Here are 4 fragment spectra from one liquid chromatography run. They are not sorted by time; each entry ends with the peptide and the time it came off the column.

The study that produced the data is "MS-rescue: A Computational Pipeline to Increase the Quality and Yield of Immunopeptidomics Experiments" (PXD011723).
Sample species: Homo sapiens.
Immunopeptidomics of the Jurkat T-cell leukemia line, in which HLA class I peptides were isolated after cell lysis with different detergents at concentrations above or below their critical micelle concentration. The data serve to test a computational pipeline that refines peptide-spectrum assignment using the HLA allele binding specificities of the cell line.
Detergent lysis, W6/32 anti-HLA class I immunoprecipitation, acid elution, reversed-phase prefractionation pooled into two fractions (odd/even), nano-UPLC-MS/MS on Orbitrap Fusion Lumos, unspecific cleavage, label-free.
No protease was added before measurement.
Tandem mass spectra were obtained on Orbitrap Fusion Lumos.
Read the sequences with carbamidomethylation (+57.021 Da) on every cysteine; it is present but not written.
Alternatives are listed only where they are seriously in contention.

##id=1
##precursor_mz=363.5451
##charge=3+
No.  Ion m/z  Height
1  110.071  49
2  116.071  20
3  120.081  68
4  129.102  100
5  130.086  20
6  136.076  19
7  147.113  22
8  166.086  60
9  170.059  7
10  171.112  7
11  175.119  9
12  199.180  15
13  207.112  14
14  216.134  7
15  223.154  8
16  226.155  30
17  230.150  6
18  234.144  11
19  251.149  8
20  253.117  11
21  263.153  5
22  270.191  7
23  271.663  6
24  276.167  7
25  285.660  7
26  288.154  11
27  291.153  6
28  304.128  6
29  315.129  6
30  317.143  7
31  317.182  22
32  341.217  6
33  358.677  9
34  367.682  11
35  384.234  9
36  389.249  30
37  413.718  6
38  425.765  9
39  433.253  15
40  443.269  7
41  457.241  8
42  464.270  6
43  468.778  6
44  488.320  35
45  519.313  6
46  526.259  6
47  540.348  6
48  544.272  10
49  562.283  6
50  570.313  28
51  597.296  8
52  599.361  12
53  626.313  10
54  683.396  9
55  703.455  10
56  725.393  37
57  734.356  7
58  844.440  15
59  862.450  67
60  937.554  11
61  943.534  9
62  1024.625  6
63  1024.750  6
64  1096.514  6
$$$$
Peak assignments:
147.113	y1 +K
234.144	y2 +S
519.313	y5 +LAT
270.191	b2 +RI
433.253	b3 +Y
570.313	b4 +H
285.660	b4²⁺
683.396	b5 +L
129.102	y1-H2O
130.086	y1-NH3
216.134	y2-H2O
317.182	y3-H2O
110.071	imm(H)
136.076	imm(Y)
Candidate: RIYHLATSK
How sure: 99%
Eluted at 27.2 min

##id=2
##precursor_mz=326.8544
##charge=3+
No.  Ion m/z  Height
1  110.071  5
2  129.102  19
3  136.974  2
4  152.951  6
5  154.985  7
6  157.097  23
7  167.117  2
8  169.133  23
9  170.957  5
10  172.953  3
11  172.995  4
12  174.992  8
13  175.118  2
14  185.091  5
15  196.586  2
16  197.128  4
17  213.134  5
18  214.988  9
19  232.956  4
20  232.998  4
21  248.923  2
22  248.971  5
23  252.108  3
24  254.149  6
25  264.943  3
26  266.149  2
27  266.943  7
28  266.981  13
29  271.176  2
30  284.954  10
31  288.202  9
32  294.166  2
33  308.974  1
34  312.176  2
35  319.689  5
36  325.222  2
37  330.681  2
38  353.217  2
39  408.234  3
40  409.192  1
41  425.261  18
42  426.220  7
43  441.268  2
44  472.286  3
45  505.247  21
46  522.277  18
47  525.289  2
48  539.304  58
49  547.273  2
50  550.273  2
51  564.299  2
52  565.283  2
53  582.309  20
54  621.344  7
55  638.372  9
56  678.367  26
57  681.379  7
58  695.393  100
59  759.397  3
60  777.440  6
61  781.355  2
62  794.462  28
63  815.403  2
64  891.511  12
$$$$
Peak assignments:
288.202	y2 +RL
425.261	y3 +H
213.134	y3²⁺
539.304	y4 +N
638.372	y5 +V
319.689	y5²⁺
695.393	y6 +G
794.462	y7 +V
891.511	y8 +P
185.091	b2 +SP
271.176	y2-NH3
408.234	y3-NH3
522.277	y4-NH3
621.344	y5-NH3
678.367	y6-NH3
777.440	y7-NH3
266.149	b3-H2O
157.097	a2
169.133	internal PV-CO
197.128	internal PV
252.108	internal NH
254.149	internal PVG
294.166	internal HR
353.217	internal PVGV
110.071	imm(H)
Candidate: SPVGVNHRL
How sure: 99%
Eluted at 31.0 min

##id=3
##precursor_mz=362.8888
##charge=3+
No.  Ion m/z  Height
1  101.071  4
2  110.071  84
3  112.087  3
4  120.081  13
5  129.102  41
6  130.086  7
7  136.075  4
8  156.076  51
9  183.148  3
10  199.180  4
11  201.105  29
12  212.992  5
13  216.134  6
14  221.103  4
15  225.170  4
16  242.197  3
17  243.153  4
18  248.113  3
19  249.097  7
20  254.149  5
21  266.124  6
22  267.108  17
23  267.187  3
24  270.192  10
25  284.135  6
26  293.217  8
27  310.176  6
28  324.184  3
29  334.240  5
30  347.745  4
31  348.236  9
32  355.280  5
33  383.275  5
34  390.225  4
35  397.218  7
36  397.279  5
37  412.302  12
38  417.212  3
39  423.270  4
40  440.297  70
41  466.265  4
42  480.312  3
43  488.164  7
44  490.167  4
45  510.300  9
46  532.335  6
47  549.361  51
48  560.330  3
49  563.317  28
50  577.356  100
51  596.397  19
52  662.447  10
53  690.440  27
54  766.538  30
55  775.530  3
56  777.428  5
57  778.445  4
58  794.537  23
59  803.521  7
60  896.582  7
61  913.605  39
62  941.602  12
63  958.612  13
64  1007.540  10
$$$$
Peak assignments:
156.076	y1 +H
284.135	y2 +Q
397.218	y3 +L
510.300	y4 +L
324.184	y5²⁺ +H
270.192	b2 +RL
383.275	b3 +L
440.297	b4 +G
577.356	b5 +H
690.440	b6 +L
803.521	b7 +L
266.124	y2-H2O
267.108	y2-NH3
423.270	b4-NH3
560.330	b5-NH3
242.197	a2
355.280	a3
412.302	a4
549.361	a5
662.447	a6
775.530	a7
101.071	imm(Q)
110.071	imm(H)
112.087	imm(R-NH3)
Candidate: RLLGHLLQH
How sure: 99%
Eluted at 41.2 min

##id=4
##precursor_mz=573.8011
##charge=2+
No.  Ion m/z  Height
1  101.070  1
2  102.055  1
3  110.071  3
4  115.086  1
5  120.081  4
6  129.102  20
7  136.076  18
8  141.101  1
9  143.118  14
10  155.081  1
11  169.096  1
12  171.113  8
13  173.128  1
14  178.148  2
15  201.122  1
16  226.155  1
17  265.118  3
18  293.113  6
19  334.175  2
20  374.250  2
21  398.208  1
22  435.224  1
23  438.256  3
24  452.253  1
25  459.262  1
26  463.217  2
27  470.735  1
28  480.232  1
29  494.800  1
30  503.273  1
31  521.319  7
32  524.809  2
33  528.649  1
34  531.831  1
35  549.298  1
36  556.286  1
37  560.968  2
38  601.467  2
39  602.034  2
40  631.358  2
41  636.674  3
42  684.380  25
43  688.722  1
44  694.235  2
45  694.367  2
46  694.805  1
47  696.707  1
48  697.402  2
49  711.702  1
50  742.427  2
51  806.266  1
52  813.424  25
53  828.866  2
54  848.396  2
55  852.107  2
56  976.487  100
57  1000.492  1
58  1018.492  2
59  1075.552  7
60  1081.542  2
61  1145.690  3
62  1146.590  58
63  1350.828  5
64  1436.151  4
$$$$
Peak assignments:
374.250	y3 +RAK
521.319	y4 +F
684.380	y5 +Y
813.424	y6 +E
976.487	y7 +Y
1075.552	y8 +V
171.113	b2 +AV
334.175	b3 +Y
463.217	b4 +E
1000.492	b8
129.102	y1-H2O
201.122	y2-NH3
398.208	y6-H2O²⁺
480.232	y7-NH3²⁺
143.118	a2
435.224	a4
1146.590	parent
265.118	internal YE-CO
293.113	internal YE
102.055	imm(E)
120.081	imm(F)
136.076	imm(Y)
Candidate: AVYEYFRAK
How sure: 99%
Eluted at 46.7 min